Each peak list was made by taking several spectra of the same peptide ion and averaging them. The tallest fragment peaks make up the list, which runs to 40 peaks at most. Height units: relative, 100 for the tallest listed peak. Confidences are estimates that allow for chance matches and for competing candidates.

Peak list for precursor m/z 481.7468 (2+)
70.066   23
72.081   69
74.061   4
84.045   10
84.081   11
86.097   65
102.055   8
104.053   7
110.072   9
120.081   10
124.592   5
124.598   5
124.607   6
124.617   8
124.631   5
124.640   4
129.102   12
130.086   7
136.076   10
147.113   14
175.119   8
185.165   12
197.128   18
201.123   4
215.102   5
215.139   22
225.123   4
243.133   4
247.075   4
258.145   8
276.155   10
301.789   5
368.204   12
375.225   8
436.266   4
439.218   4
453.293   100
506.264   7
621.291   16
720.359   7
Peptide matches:
- ELVDMVEK 99%
Elemental formula: C41H71N9O15S; Calculated monoisotopic mass: 961.4790 Da; Bond coverage: 6 of 7; Protein match: Small ribosomal subunit protein uS9 (rpsI, P0A7X3); Taxon: Escherichia coli
Assignments: 72.081 [V immonium]; 84.045 [E-H2O immonium]; 84.081 [K-NH3 immonium]; 86.097 [L/I immonium]; 102.055 [a1+]; 104.053 [M immonium]; 129.102 [y1-H2O+]; 130.086 [y1-NH3+]; 147.113 [y1+]; 215.102 [int(VD)]; 215.139 [a2+]; 225.123 [b2-H2O+]; 243.133 [b2+]; 247.075 [int(DM)]; 258.145 [y2-H2O+]; 276.155 [y2+]; 375.225 [y3+]; 439.218 [b4-H2O+]; 506.264 [y4+]; 621.291 [y5+]; 720.359 [y6+]

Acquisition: The sample is from Escherichia coli. Precursor fragmentation: HCD.